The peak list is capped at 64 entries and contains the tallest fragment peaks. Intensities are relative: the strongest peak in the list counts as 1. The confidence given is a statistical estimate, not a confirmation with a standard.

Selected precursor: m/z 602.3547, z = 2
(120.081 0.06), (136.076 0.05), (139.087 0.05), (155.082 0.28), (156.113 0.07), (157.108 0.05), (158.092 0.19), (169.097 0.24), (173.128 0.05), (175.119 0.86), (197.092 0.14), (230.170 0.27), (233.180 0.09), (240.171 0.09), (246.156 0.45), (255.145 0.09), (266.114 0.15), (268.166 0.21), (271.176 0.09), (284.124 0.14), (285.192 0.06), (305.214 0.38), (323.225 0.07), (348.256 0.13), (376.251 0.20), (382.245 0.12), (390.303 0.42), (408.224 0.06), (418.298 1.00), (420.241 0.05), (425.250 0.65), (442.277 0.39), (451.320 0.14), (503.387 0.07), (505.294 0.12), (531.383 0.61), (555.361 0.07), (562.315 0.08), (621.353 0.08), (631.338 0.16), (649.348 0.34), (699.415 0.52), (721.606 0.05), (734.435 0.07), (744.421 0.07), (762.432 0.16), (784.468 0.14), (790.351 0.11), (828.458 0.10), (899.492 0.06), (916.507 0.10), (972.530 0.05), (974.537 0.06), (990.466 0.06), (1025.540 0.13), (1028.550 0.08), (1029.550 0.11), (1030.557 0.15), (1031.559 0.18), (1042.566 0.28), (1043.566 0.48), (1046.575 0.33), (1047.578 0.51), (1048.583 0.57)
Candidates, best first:
  [TMTpro]-AEGSLPGIR | 0.99
Calculated monoisotopic mass: 1202.6944 Da; Precursor error: +0.4 ppm; Share of listed intensity explained: 38%; Backbone bonds with an ion: 7 of 8; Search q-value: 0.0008; From protein: RING finger protein 112 (Rnf112, O70418); Location: 206-214; Organism: Rattus norvegicus; Residues the ladder does not order: P6-G7
Explained peaks: y_1-H2O at 157.108, y_1-NH3 at 158.092, y_1 at 175.119, int. LPG at 268.166, y_2-NH3 at 271.176, whole tag at 305.214, a_1 at 348.256, b_1 at 376.251, y_4-NH3 at 425.250, y_4 at 442.277, b_2 at 505.294, y_5 at 555.361, b_3 at 562.315, a_4 at 621.353, b_4-H2O at 631.338, b_4 at 649.348, y_7 at 699.415, a_5 at 734.435, b_5-H2O at 744.421, b_5 at 762.432, y_8 at 828.458, b_7 at 916.507

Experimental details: Sample from Rattus norvegicus. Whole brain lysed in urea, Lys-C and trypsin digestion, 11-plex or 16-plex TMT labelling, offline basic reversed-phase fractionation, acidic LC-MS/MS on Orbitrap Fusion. Sample conditions: material: whole brain. Enzymatic digestion was performed using trypsin. Fragment spectra were generated by HCD and measured on Orbitrap Fusion.